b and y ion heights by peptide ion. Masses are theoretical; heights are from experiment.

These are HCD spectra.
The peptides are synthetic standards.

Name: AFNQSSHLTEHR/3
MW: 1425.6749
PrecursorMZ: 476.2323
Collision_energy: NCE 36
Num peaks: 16
175.119 93 y1
219.113 26 b2
312.178 100 y2
396.709 44 y6²⁺
440.225 47 y7²⁺
441.220 24 y3
483.741 16 y8²⁺
542.268 91 y4
547.771 4 y9²⁺
604.792 18 y10²⁺
655.352 90 y5
678.326 4 y11²⁺
792.411 35 y6
879.443 36 y7
966.475 56 y8
1094.534 3 y9

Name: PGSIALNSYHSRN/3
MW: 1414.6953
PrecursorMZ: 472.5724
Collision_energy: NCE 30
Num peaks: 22
133.061 69 y1
155.081 53 b2
242.114 35 b3
257.130 30 y4²⁺
338.662 16 y5²⁺
355.198 13 b4
376.194 56 y3
382.178 21 y6²⁺
426.235 31 b5
439.199 26 y7²⁺
495.741 38 y8²⁺
513.253 100 y4
531.260 64 y9²⁺
539.319 10 b6
587.802 32 y10²⁺
631.318 28 y11²⁺
659.829 61 y12²⁺
676.316 36 y5
763.348 47 y6
877.391 62 y7
990.475 26 y8
1061.512 25 y9

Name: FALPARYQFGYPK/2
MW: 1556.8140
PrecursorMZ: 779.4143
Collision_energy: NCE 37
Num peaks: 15
147.113 28 y1
219.113 33 b2
244.166 100 y2
407.229 5 y3
464.250 2 y4
613.819 4 y10²⁺
656.388 4 b6
670.362 1 y11²⁺
819.451 2 b7
947.510 6 b8
1094.578 2 b9
1151.600 27 b10
1226.632 30 y10
1314.663 20 b11
1339.716 4 y11

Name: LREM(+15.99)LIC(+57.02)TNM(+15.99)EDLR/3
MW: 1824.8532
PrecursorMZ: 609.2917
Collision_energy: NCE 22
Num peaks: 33
175.119 8 y1
270.192 2 b2
273.639 5 b4²⁺
288.203 28 y2
330.181 26 b5²⁺
340.158 8 y5²⁺
386.723 44 b6²⁺
397.179 12 y6²⁺
399.235 1 b3
403.230 10 y3
447.703 20 y7²⁺
466.738 27 b7²⁺
517.262 8 b8²⁺
527.718 47 y8²⁺
532.273 25 y4
546.270 16 b4
574.284 7 b9²⁺
584.260 11 y9²⁺
640.802 2 y10²⁺
647.801 21 b10²⁺
659.354 100 b5
679.308 33 y5
712.323 4 b11²⁺
769.836 10 b12²⁺
772.439 74 b6
793.351 39 y6
826.378 2 b13²⁺
894.399 55 y7
932.469 18 b7
1033.517 8 b8
1054.429 75 y8
1147.560 4 b9
1167.513 3 y9

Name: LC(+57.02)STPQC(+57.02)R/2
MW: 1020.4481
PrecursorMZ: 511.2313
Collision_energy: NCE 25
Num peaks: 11
175.119 3 y1
274.122 54 b2
280.634 3 y4²⁺
335.150 4 y2
361.154 6 b3
454.689 19 y7²⁺
462.202 7 b4
560.261 51 y4
661.309 12 y5
748.341 100 y6
908.371 4 y7